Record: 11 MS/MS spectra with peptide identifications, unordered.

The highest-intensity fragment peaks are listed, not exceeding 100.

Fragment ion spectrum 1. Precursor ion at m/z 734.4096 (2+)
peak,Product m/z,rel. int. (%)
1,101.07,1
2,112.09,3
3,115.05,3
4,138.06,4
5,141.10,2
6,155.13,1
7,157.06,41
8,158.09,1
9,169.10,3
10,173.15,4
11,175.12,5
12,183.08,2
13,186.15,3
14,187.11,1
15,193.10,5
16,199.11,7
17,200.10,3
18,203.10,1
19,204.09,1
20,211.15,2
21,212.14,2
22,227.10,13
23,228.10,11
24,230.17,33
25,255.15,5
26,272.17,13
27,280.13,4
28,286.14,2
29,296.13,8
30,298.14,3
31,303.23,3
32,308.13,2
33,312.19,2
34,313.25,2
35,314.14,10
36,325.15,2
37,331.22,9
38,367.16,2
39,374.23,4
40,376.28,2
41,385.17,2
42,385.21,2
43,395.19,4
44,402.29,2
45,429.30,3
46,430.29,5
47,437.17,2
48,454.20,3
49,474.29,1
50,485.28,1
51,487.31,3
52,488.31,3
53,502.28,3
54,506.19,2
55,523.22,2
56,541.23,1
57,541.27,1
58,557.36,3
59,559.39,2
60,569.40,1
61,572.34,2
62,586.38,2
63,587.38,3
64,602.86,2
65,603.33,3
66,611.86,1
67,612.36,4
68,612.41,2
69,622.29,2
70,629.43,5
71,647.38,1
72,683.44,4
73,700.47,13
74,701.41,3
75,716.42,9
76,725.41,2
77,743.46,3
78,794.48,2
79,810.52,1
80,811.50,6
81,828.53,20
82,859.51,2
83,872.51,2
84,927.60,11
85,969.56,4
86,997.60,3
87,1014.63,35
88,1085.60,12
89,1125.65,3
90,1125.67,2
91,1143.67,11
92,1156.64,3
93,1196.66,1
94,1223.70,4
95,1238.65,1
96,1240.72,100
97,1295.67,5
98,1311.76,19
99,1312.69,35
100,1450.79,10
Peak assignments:
101.07: imm(Q)
112.09: imm(R-17)
141.10: AP-28 internal
157.06: b1
158.09: y1-17
169.10: AP internal
175.12: y1
187.11: SV internal
199.11: PE-28 internal
200.10: a2
227.10: PE internal
228.10: b2
230.17: intact tag
255.15: y2-17
272.17: y2
280.13: APE-18 internal
296.13: PES-18 internal
298.14: APE internal
308.13: b3-17
314.14: PES internal
325.15: b3
385.17: APES internal
429.30: AK[TMT6plex] internal
437.17: b4-17
454.20: b4
523.22: b5-18
541.23: b5
541.27: PESVQ internal
557.36: QAK[TMT6plex] internal
572.34: y8(2+)
611.86: y9-18(2+)
612.36: y9-17(2+)
612.41: y3-17
622.29: b6-18
629.43: y3
647.38: y10-18(2+)
683.44: y4-17
700.47: y4
725.41: precursor-18(2+)
811.50: y5-17
828.53: y5
927.60: y6
997.60: y7-17
1014.63: y7
1125.65: y8-18
1143.67: y8
1196.66: b9
1223.70: y9-17
1240.72: y9
1311.76: y10
Best candidate: [Acetyl]-NAPESVQAK[TMT6plex]PR (99%)
Theoretical neutral mass: 1466.8044 Da
Measured neutral mass: 1466.805 Da

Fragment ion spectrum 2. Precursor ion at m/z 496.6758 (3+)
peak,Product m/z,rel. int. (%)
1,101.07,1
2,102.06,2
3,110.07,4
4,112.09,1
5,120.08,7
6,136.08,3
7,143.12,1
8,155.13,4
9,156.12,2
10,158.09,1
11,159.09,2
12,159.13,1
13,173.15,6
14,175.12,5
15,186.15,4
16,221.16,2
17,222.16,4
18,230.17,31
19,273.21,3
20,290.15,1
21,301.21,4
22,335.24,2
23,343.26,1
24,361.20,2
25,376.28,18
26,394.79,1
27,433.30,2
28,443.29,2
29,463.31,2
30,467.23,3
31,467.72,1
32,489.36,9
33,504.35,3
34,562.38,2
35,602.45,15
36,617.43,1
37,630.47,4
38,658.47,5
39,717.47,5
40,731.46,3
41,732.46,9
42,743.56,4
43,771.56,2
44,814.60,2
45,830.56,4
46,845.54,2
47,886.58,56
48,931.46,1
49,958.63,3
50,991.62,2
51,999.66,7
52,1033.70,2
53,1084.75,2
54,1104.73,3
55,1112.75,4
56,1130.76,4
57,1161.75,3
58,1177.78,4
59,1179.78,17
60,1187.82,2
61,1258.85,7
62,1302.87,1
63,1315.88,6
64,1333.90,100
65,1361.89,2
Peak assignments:
230.17: intact tag
273.21: a1
301.21: b1
376.28: y1
489.36: y2
602.45: y3
630.47: a2
658.47: b2
717.47: y4
743.56: a3
771.56: b3
830.56: y5
886.58: b4
999.66: b5
1084.75: a6
1112.75: b6
1187.82: y6
Best candidate: [TMT6plex]-AK[TMT6plex]LDILK[TMT6plex] (99%)
Theoretical neutral mass: 1487.0055 Da
Measured neutral mass: 1487.006 Da

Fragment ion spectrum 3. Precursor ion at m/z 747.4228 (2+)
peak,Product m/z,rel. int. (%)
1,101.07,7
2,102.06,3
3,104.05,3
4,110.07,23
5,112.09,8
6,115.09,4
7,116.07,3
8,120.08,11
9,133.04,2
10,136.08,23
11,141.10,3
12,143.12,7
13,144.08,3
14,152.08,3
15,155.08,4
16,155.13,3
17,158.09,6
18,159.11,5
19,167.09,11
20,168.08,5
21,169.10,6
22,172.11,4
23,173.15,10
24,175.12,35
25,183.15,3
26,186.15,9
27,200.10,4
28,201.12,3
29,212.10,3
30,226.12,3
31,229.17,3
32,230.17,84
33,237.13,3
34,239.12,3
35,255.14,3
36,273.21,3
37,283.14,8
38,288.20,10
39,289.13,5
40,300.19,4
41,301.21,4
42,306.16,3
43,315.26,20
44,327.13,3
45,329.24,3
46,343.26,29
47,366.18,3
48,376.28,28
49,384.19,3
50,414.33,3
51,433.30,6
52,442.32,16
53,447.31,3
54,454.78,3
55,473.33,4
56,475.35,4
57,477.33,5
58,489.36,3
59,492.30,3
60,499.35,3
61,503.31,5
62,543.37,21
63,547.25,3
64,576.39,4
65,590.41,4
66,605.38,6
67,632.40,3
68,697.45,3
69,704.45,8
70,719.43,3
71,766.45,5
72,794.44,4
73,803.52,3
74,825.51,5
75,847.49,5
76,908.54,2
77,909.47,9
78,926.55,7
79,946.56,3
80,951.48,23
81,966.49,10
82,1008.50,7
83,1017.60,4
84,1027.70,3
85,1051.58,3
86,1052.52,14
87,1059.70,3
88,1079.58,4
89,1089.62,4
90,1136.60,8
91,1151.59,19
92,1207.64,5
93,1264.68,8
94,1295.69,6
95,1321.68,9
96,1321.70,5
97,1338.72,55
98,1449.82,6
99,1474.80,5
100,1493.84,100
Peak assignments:
101.07: imm(Q)
104.05: imm(M)
112.09: imm(R-17)
136.08: imm(Y)
158.09: y1-17
175.12: y1
230.17: intact tag
283.14: PGQ internal
289.13: y2-17
306.16: y2
315.26: a1
343.26: b1
384.19: TPGQ internal
414.33: a2
442.32: b2
543.37: b3
547.25: PGQTY internal
697.45: b5
825.51: b6
908.54: b7-18
926.55: b7
951.48: y8
1052.52: y9
1089.62: b8
1151.59: y10
1493.84: precursor
Best candidate: [TMT6plex]-LVTPGQTYVMR (99%)
Theoretical neutral mass: 1492.8275 Da
Measured neutral mass: 1492.831 Da

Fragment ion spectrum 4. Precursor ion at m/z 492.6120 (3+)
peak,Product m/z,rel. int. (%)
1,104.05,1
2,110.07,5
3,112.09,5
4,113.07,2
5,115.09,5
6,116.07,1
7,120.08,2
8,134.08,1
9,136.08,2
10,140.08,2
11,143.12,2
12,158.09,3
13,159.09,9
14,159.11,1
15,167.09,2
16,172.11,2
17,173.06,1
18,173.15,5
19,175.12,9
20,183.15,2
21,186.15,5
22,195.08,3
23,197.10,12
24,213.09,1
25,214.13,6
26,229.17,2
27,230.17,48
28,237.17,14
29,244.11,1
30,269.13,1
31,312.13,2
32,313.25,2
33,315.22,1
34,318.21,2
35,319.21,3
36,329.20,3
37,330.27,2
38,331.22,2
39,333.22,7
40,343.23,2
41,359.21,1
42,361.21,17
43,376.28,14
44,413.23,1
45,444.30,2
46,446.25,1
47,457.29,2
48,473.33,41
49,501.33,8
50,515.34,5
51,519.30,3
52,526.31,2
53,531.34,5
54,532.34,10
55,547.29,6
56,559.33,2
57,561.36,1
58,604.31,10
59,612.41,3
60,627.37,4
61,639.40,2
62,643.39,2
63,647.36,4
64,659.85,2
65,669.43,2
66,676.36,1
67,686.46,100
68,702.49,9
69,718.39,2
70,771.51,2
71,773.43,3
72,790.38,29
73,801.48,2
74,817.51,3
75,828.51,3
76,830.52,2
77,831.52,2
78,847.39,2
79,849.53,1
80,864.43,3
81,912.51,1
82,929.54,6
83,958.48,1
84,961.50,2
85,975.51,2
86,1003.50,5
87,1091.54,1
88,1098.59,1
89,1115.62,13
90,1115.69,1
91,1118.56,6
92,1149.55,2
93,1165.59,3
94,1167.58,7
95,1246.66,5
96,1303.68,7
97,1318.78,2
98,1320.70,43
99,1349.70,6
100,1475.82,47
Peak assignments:
104.05: imm(M)
112.09: imm(R-17)
159.09: imm(W)
173.06: DG internal
214.13: GR internal
230.17: intact tag
237.17: y2(2+)
244.11: WG internal
315.22: y3(2+)
333.22: a1
361.21: b1
376.28: y1
473.33: y2
519.30: a2
547.29: b2
604.31: b3
612.41: y3-17
669.43: y4-17
686.46: y4
790.38: b5
801.48: y5
912.51: y7-17
929.54: y7
975.51: a7
1003.50: b7
1098.59: y8-17
1115.62: y8
1475.82: precursor
Best candidate: [TMT6plex]-MWGADGRPK[TMT6plex] (99%)
Theoretical neutral mass: 1474.8120 Da
Measured neutral mass: 1474.814 Da

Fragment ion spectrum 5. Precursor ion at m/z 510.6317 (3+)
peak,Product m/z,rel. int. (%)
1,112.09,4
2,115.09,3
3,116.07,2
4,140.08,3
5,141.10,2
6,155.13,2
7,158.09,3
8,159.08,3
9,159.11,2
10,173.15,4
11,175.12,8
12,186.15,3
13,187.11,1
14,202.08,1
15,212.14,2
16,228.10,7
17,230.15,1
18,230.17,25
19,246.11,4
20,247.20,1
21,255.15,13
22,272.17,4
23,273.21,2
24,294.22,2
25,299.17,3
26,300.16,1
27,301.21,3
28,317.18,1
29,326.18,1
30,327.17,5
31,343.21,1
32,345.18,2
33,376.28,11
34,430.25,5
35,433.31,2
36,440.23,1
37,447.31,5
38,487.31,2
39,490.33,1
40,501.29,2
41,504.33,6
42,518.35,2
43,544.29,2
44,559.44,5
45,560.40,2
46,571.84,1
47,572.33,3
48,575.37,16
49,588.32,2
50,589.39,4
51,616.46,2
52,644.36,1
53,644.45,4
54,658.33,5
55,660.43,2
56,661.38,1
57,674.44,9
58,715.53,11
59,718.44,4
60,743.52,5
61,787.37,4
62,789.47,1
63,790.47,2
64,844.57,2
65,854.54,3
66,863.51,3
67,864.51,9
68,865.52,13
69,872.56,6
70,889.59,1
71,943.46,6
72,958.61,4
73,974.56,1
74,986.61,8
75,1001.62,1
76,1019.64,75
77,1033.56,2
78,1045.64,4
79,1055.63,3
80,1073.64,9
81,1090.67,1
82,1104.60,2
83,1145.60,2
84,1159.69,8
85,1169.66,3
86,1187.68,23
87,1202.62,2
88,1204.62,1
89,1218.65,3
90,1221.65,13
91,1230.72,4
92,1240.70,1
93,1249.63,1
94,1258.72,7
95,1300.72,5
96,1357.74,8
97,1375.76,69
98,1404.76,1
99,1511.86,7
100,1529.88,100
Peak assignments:
112.09: imm(R-17)
158.09: y1-17
175.12: y1
230.17: intact tag
255.15: y2-17
272.17: y2
294.22: b1(2+)
326.18: y3-17
343.21: y3
440.23: y4-17
544.29: y5
559.44: a1
616.46: a2
644.45: b2
658.33: y6
715.53: a3
743.52: b3
787.37: y7
844.57: a4
872.56: b4
943.46: y9
958.61: a5
986.61: b5
1045.64: a6
1055.63: b6-18
1073.64: b6
1159.69: a7
1169.66: b7-18
1187.68: b7
1230.72: a8
1240.70: b8-18
1258.72: b8
1529.88: precursor
Best candidate: [TMT6plex]-K[TMT6plex]GVENSNAPR (99%)
Theoretical neutral mass: 1528.8727 Da
Measured neutral mass: 1528.873 Da

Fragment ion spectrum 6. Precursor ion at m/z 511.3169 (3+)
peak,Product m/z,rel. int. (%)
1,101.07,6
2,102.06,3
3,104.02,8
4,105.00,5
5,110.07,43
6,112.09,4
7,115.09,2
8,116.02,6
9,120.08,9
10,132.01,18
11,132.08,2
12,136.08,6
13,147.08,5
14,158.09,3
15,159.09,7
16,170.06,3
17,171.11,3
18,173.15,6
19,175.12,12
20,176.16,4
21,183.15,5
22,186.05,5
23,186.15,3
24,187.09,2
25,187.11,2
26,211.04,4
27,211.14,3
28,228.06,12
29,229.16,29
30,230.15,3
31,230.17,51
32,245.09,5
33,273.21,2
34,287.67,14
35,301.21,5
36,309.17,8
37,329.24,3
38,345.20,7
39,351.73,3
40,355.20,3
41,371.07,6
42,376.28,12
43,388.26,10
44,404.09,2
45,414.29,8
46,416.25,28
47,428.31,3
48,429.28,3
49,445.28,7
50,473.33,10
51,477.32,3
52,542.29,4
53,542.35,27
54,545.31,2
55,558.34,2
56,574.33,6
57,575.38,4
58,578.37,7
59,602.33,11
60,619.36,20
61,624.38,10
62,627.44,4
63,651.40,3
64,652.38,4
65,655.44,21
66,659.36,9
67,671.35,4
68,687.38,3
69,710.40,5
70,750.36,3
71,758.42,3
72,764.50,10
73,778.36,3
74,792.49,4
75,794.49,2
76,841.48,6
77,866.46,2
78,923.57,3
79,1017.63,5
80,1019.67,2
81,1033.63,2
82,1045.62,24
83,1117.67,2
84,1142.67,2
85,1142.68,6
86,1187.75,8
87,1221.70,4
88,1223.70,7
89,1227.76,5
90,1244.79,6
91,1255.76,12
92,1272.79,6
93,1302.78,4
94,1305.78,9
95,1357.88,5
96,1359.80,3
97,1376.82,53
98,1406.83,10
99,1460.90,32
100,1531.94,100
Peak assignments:
102.06: imm(E)
110.07: imm(H)
120.08: imm(F)
230.17: intact tag
329.24: b1
376.28: y1
428.31: b2
477.32: y2
575.38: b3
578.37: y3
841.48: b5
Best candidate: [TMT6plex]-VVFEHITTK[TMT6plex] (90%)
Theoretical neutral mass: 1530.9176 Da
Measured neutral mass: 1530.929 Da

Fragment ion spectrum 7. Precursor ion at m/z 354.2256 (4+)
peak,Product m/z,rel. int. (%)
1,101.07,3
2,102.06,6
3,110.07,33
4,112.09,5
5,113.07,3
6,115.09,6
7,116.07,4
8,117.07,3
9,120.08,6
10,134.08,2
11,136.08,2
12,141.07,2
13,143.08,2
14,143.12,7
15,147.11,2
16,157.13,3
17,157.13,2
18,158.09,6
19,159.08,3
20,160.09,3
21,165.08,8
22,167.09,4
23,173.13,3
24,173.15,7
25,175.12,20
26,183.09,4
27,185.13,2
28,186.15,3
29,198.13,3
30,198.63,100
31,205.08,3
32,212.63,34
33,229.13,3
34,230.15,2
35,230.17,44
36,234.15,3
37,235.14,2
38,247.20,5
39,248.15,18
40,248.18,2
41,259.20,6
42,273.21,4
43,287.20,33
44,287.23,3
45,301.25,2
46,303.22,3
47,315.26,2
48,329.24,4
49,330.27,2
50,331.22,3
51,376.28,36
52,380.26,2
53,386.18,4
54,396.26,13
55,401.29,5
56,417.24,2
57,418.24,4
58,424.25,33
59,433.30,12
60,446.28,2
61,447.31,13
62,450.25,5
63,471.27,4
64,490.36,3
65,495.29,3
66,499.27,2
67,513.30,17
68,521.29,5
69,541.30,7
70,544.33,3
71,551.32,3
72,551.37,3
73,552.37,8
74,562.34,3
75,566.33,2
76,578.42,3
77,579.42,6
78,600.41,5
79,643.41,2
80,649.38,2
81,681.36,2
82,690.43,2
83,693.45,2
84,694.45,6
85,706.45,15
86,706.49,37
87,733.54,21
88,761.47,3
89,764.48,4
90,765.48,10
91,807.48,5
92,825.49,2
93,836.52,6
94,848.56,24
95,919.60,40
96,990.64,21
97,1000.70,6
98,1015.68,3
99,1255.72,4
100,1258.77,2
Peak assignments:
110.07: imm(H)
212.63: b2(2+)
230.17: intact tag
248.15: b3(2+)
259.20: a1
376.28: y1
396.26: a2
424.25: b2
495.29: b3
544.33: ADK[TMT6plex] internal
566.33: b4
681.36: b5
733.54: y2
848.56: y3
919.60: y4
990.64: y5
Best candidate: [TMT6plex]-GHAADK[TMT6plex]K[TMT6plex] (98%)
Theoretical neutral mass: 1412.8708 Da
Measured neutral mass: 1412.873 Da

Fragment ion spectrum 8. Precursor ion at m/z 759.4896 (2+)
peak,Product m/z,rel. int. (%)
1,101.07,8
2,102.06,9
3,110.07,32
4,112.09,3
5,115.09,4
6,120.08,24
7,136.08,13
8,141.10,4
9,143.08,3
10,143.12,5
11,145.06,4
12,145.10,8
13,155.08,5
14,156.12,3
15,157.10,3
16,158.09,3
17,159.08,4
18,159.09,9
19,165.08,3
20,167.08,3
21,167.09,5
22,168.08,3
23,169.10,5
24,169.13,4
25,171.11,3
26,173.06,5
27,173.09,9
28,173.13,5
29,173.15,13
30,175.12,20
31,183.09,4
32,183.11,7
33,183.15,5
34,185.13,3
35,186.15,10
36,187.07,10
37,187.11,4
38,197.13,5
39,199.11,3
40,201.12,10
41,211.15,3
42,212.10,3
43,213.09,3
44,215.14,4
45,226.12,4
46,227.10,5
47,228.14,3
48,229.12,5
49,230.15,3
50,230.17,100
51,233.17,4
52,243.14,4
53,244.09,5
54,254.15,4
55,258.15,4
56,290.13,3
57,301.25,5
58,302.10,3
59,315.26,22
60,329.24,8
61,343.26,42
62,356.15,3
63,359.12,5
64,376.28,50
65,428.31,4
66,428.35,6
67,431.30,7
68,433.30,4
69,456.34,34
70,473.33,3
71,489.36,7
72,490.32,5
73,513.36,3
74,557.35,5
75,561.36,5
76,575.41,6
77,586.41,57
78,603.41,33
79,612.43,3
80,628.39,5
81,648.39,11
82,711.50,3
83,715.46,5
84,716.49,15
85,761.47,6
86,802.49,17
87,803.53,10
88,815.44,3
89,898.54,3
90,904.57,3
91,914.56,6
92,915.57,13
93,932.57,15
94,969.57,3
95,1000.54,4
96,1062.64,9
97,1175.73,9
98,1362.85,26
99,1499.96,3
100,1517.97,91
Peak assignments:
102.06: imm(E)
120.08: imm(F)
230.17: intact tag
315.26: a1
343.26: b1
376.28: y1
428.35: a2
456.34: b2
489.36: y2
575.41: a3
586.41: y3
603.41: b3
715.46: y4
716.49: b4
802.49: y5
803.53: b5
904.57: a6
914.56: b6-18
915.57: y6
932.57: b6
1062.64: y7
1175.73: y8
1517.97: precursor
Best candidate: [TMT6plex]-LLFISEPIK[TMT6plex] (99%)
Theoretical neutral mass: 1516.9634 Da
Measured neutral mass: 1516.965 Da

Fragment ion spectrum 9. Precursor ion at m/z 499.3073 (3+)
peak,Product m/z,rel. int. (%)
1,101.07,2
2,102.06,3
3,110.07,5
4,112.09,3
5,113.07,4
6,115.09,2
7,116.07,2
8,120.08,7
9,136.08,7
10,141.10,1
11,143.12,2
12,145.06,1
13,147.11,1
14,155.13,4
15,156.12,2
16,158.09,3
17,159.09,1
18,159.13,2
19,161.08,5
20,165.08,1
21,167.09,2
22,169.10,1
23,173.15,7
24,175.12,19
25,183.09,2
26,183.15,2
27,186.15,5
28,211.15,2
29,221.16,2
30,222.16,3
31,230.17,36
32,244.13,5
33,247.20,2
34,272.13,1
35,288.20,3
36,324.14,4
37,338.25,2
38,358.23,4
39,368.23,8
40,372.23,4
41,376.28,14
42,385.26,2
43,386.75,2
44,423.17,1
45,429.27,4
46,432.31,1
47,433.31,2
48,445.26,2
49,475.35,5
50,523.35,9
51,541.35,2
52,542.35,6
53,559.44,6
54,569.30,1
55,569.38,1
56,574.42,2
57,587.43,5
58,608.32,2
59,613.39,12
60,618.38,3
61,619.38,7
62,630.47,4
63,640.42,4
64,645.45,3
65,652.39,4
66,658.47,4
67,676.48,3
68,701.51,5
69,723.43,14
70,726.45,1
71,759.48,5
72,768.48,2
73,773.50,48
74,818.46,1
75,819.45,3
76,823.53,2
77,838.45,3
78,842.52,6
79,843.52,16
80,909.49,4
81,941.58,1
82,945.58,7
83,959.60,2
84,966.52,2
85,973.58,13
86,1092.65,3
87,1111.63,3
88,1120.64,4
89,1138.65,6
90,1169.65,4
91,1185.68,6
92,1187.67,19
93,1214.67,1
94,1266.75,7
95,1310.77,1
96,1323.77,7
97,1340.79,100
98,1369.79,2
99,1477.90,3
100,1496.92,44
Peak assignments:
102.06: imm(E)
120.08: imm(F)
230.17: intact tag
376.28: y1
523.35: y2
559.44: a1
587.43: b1
630.47: a2
652.39: y3
658.47: b2
723.43: y4
773.50: b3
838.45: y5
909.49: y6
945.58: a5
973.58: b5
1092.65: a6
1120.64: b6
Best candidate: [TMT6plex]-K[TMT6plex]ADAEFK[TMT6plex] (99%)
Theoretical neutral mass: 1494.9015 Da
Measured neutral mass: 1494.900 Da

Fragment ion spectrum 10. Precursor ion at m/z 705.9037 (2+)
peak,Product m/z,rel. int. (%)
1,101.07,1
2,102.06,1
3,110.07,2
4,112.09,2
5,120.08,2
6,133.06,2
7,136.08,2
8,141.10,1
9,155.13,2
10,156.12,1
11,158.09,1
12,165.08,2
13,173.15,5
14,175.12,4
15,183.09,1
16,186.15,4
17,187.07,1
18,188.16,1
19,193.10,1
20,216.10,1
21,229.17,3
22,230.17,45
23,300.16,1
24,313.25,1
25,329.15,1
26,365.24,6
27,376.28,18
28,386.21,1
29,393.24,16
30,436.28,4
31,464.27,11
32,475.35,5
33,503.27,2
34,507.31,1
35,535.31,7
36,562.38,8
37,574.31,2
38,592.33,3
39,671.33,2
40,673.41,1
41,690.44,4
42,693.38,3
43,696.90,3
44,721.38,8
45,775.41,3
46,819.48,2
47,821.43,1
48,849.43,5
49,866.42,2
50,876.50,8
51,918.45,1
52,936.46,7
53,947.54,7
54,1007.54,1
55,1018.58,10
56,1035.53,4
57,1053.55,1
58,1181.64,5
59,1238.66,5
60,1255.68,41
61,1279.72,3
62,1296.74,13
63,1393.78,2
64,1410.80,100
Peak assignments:
101.07: imm(Q)
102.06: imm(E)
136.08: imm(Y)
230.17: intact tag
365.24: a1
376.28: y1
393.24: b1
436.28: a2
464.27: b2
475.35: y2
507.31: a3
535.31: b3
562.38: y3
592.33: b4
673.41: y4-17
690.44: y4
693.38: a5
696.90: precursor-18(2+)
721.38: b5
819.48: y5
821.43: a6
849.43: b6
876.50: y6
918.45: b7-18
936.46: b7
947.54: y7
1007.54: a8
1018.58: y8
1035.53: b8
1410.80: precursor
Best candidate: [TMT6plex]-YAAGEQSVK[TMT6plex] (99%)
Theoretical neutral mass: 1409.7920 Da
Measured neutral mass: 1409.793 Da

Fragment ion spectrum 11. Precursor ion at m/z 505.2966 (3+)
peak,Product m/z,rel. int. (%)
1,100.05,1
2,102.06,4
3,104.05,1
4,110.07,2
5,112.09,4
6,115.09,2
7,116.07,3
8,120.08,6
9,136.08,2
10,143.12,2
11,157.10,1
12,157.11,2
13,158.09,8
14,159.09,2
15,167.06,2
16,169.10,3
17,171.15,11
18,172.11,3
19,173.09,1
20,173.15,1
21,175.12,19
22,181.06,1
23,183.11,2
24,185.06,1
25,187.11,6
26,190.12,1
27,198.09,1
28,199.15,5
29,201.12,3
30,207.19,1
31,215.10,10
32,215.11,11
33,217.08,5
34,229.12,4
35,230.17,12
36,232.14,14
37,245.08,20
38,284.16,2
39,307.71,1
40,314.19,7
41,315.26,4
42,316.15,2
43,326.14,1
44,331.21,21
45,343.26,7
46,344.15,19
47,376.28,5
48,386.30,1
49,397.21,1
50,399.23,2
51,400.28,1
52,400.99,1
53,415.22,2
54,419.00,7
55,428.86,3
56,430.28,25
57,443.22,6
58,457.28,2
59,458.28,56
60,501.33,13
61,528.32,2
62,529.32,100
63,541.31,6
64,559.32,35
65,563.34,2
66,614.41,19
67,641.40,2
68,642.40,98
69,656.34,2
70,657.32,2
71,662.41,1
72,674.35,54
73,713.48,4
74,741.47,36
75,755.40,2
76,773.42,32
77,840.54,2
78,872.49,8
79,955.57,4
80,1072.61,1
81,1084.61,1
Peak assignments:
102.06: imm(E)
112.09: imm(R-17)
157.10: VG internal
157.11: y1-18
158.09: y1-17
171.15: VV-28 internal
175.12: y1
187.11: VD-28 internal
199.15: VV internal
201.12: EV-28 internal
215.10: VD internal
215.11: y2-17
217.08: DE-28 internal
229.12: EV internal
230.17: intact tag
232.14: y2
245.08: DE internal
314.19: y3-17
315.26: a1
326.14: VDE-18 internal
331.21: y3
343.26: b1
344.15: VDE internal
399.23: DAIV internal
430.28: y4
443.22: VVDE internal
458.28: b2
501.33: a3
529.32: b3
541.31: y5-18
559.32: y5
614.41: a4
642.40: b4
656.34: y6-18
657.32: y6-17
674.35: y6
713.48: a5
741.47: b5
755.40: y7-18
773.42: y7
840.54: b6
872.49: y8
955.57: b7
1084.61: b8
Best candidate: [TMT6plex]-LDAIVVDEVVGR (99%)
Theoretical neutral mass: 1512.8714 Da
Measured neutral mass: 1512.868 Da

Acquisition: The biological material was derived from Cupriavidus necator H16. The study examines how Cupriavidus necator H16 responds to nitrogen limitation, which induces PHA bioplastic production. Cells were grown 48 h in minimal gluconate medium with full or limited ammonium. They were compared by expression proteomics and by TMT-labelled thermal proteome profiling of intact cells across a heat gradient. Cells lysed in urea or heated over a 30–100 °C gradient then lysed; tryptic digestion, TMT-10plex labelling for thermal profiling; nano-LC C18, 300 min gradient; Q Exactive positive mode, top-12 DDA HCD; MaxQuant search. Digestion: trypsin. MS used: Q Exactive. Charge deconvolution was applied to those fragments whose charge was readable.